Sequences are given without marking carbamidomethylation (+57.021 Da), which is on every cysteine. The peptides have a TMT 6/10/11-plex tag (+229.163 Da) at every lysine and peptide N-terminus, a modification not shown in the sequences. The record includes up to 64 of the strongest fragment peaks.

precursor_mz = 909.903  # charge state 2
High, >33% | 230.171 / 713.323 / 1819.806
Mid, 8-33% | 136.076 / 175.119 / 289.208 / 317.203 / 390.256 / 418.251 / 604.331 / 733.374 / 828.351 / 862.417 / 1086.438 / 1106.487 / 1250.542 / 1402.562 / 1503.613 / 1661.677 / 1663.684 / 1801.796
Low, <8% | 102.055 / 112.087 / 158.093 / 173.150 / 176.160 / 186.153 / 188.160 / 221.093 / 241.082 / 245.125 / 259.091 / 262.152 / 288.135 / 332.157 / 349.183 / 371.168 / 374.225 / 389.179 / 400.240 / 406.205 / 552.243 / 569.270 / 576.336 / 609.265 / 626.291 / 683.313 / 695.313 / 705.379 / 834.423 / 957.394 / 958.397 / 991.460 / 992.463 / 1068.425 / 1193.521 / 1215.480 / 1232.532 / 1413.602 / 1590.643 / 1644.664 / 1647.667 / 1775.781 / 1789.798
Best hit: STWEEEDSGYGSSR [very strong]
Modified residues: only the fixed ones | Formula: C73[13C]4H112N19[15N]O31 | Monoisotopic mass: 1817.7907 Da | Explained intensity: 63% | Source protein: Pre-mRNA-splicing factor ATP-dependent RNA helicase PRP16 (DHX38, Q92620) | Residues: 213-226 | Organism: Homo sapiens | Observed mass: 1817.791 Da | Order not fixed by the main ion series: none
Assigned peaks: y(7) (713.32) | tag ion (230.17) | b(1) (317.20) | b(7) (1106.49) | y(1) (175.12) | b(4) (733.37) | b(2) (418.25) | immonium Y (136.08) | b(5) (862.42) | y(10) (1086.44) | a(1) (289.21) | b(3) (604.33) | y(8) (828.35) | b(9) (1250.54) | a(2) (390.26) | y(11) (1215.48) | a(3) (576.34) | y(1)-NH3 (158.09) | y(4)-NH3 (389.18) | y(2)-NH3 (245.13) | a(4) (705.38) | y(7)-H2O (695.31) | y(6) (626.29) | y(4) (406.21) | immonium R-NH3 (112.09) | y(2) (262.15) | b(8) (1193.52) | b(2)-H2O (400.24) | y(3)-NH3 (332.16) | b(9)-H2O (1232.53) | y(9) (957.39) | b(6) (991.46) | y(5) (569.27) | a(5) (834.42) | b(10) (1413.60) | int GY (221.09) | y(10)-H2O (1068.43) | y(5)-NH3 (552.24) | immonium E (102.06) | int TW (288.14) | int EE-H2O (241.08) | int EE (259.09) | y(3) (349.18) | y(6)-NH3 (609.27)

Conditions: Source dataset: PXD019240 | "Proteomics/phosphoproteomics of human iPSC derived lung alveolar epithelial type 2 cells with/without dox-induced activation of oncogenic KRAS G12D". The sample was obtained from Homo sapiens. The sample: strain: iPSC line with NKX2-1 GFP and SFTPC tdTomato reporters; material: iPSC-derived alveolar epithelial type 2 cells; genotype: doxycycline-inducible KRAS G12D in AAVS1; extract: whole proteome; tmt mix: doxycycline vs vehicle. The digesting enzyme was trypsin. Which instrument? Q Exactive HF-X. Where isotope peaks gave a fragment's charge, it was converted to its singly charged m/z.